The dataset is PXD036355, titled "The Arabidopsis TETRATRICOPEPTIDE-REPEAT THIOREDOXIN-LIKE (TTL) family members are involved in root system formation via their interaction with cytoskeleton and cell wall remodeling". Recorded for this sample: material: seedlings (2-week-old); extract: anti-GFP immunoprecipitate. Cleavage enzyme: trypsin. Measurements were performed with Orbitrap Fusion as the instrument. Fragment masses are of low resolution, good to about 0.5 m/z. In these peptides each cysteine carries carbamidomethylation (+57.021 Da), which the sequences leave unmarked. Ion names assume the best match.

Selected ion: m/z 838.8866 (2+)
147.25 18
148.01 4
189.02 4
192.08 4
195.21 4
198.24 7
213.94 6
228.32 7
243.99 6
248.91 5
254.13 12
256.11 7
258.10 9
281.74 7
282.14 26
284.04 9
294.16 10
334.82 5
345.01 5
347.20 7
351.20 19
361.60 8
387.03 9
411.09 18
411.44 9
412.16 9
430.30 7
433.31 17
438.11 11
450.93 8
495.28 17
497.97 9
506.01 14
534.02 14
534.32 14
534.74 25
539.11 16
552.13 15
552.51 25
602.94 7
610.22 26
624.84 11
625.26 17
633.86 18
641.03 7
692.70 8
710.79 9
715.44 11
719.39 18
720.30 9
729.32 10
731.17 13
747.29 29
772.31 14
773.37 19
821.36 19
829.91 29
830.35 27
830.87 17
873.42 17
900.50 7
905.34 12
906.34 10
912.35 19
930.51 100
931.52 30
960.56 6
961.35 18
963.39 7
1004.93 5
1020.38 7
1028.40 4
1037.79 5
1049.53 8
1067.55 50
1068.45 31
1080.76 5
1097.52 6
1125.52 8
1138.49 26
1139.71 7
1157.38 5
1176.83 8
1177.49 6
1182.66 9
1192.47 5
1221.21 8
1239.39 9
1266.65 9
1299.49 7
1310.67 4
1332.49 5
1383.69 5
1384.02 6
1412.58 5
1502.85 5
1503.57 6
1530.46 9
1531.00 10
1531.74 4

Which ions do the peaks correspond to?
147.25 is y1+ +K | 294.16 is y2+ +F | 351.20 is y3+ +G | 438.11 is y4+ +S | 495.28 is y5+ +G | 552.51 is y6+ +G | 715.44 is y7+ +Y | 772.31 is y8+ +G | 387.03 is y8++ | 873.42 is y9+ +T | 930.51 is y10+ +G | 1067.55 is y11+ +H | 1138.49 is y12+ +A | 1266.65 is y13+ +Q | 633.86 is y13++ | 282.14 is b3+ +(-17.03)-QGI | 411.09 is b4+ +E | 539.11 is b5+ +Q | 610.22 is b6+ +A | 747.29 is b7+ +H | 905.34 is b9+ +GT | 1125.52 is b11+ +GY | 1182.66 is b12+ +G | 1239.39 is b13+ +G | 1383.69 is b15+ +SG | 1530.46 is b16+ +F | 912.35 is y10-H2O+ | 1049.53 is y11-H2O+ | 729.32 is b7-H2O+ | 254.13 is a3+ | 719.39 is a7+ | 1097.52 is a11+ | 534.32 is y11++ or y6-H2O+ | 829.91 is precursor-H2O++ | 931.52 is y10+ M+1 | 1068.45 is y11+ M+1

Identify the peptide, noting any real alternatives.
  (-17.03)-QGIEQAHGTGYGGSGFK (99%)

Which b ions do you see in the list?
b3, b4, b5, b6, b7, b9, b11, b12, b13, b15 and b16.

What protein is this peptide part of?
DEAD-box ATP-dependent RNA helicase 42 (RH42, Q8H0U8), residues 919 to 935 (not unique: other genes encoding it, 8).